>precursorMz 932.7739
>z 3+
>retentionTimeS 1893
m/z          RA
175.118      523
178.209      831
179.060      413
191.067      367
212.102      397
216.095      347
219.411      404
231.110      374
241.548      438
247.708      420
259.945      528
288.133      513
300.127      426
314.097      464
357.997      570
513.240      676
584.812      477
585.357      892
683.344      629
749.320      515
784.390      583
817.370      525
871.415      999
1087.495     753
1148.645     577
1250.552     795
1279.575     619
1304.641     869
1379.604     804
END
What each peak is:
513.240 → y4+
683.344 → y6+
784.390 → y7+
871.415 → y8+
1087.495 → y10+
1250.552 → y11+
1379.604 → y12+
585.357 → b5+
1304.641 → b12+
300.127 → int(ANN)
Candidate: KTELIGTFANNDIEYTDSTGINHDK
Conf.: highly likely
Modifications: none
Intensity explained: 44%
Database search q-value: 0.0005
Protein: Radical SAM domain protein (Fjoh_4972, A5F9Z2)
Residues: 558-582
Precursor neutral mass: 2795.300 Da
Order taken from the database: K1-I5, G6-D12, T16-D17, G20-I21, N22-K25

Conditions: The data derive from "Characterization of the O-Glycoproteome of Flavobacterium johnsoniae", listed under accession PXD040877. The sample is from Flavobacterium johnsoniae UW101. The sample: strain: UW101; material: soluble fraction; extract: SDS-PAGE gel bands, trypsin digest. The enzyme used for digestion was trypsin. Measured on Orbitrap Fusion Lumos.